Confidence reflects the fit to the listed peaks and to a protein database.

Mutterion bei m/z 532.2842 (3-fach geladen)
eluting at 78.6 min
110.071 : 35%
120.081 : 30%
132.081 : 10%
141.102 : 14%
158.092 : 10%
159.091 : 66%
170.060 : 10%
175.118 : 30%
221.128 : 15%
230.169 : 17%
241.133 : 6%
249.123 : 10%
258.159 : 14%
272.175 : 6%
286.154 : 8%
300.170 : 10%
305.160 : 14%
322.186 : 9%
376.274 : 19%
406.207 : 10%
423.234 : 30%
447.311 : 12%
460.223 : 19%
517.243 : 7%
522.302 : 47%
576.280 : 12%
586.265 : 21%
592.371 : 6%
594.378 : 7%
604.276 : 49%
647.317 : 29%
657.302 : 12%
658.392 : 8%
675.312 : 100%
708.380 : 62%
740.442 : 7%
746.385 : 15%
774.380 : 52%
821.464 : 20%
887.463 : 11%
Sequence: (+229.16)-DDGSAVIWVTFR
ID confidence: 99%
Other possibilities: none
Mods: a TMT 6/10/11-plex tag on the N-terminus
Elemental formula: C70[13C]4H112N17[15N]O21
Monoisotopic mass: 1593.8354 Da
Mass error: -2.9 ppm
Source protein: Coactosin-like protein (Cotl1, Q9CQI6)
Protein positions: 19-30
Organism: Mus musculus
Observed mass: 1593.831 Da
Peak identities: 120.081 is Imm-F | 158.092 is y1-NH3 | 159.091 is Imm-W | 175.118 is y1 | 221.128 is internal TF-CO | 230.169 is whole tag | 249.123 is internal TF | 258.159 is internal WV-CO | 272.175 is internal IW-CO | 286.154 is internal WV | 300.170 is internal IW | 305.160 is y2-NH3 | 322.186 is y2 | 406.207 is y3-NH3 | 423.234 is y3 | 460.223 is b2 | 517.243 is b3 | 522.302 is y4 | 576.280 is a4 | 586.265 is b4-H2O | 604.276 is b4 | 647.317 is a5 | 657.302 is b5-H2O | 675.312 is b5 | 708.380 is y5 | 746.385 is a6 | 774.380 is b6 | 821.464 is y6 | 887.463 is b7

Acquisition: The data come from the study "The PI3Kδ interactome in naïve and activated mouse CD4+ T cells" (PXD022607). Source organism: Mus musculus. Sample details: material: CD4+ T cell blasts; extract: streptavidin affinity purification; mixed: p110δ-AviTag vs control pull-down, unstimulated vs TCR-stimulated. Enzyme used for proteolysis: trypsin. Fragmentation by HCD; spectra measured on Q Exactive Plus.